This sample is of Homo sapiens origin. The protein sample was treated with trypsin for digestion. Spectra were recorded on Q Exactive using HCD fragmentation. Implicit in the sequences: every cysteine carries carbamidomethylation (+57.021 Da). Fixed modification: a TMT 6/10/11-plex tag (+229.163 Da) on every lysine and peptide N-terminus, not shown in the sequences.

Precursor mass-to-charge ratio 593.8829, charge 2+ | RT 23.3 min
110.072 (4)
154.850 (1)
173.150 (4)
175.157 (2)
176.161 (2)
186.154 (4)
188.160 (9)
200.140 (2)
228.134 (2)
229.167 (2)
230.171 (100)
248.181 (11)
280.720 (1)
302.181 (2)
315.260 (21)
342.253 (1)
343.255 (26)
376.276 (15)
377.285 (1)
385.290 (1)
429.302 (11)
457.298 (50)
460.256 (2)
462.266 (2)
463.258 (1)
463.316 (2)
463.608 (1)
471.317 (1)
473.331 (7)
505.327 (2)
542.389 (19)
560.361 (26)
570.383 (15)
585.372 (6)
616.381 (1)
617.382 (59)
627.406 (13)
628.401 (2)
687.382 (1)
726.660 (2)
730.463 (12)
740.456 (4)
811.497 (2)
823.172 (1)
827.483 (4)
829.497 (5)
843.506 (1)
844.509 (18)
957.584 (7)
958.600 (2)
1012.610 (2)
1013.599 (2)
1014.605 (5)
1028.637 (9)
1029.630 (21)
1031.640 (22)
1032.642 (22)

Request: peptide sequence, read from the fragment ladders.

Given a precursor m/z of 593.8829 and a charge of 2+, the neutral mass equals 1185.751 Da.

Take water plus a proton (19.018) as the start and read the y series from the C-terminus:
y1 376.276: +357.258 = K(+229.16)
y3 560.361: +184.085 = a gap, perhaps P + S
y4 617.382: +57.021 = G
y5 730.463: +113.081 = L/I
y6 844.509: +114.046 = N
How far from the last y ion to MH+? 342.25 = L/I with the terminal +229.16

In the b series, reading runs from the N-terminus and begins at a proton (1.007):
b1 343.255: +342.248 = L/I with the terminal +229.16
b2 457.298: +114.043 = N
b3 570.383: +113.085 = L/I
b4 627.406: +57.023 = G
b6 811.497: +184.091 = a gap, perhaps P + S
From the final b ion to the whole peptide (MH+ minus water): 357.25 = K(+229.16)

What the steps support is LNLG<gap 184.091>K; they leave the rest open. I and L are not distinguished.

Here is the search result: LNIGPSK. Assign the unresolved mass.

PS weighs 184.085, for the gap of 184.091.
Its calculated mass is 1185.749 Da, and the precursor gives 1185.751.

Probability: 0.99
Annotation: 200.140 (internal NI-CO), 228.134 (internal NI), 230.171 (cleaved tag), 315.260 (a1), 343.255 (b1), 376.276 (y1), 429.302 (a2), 457.298 (b2), 542.389 (a3), 560.361 (y3), 570.383 (b3), 585.372 (p-NH3^2), 617.382 (y4), 627.406 (b4), 730.463 (y5), 811.497 (b6), 827.483 (y6-NH3), 844.509 (y6)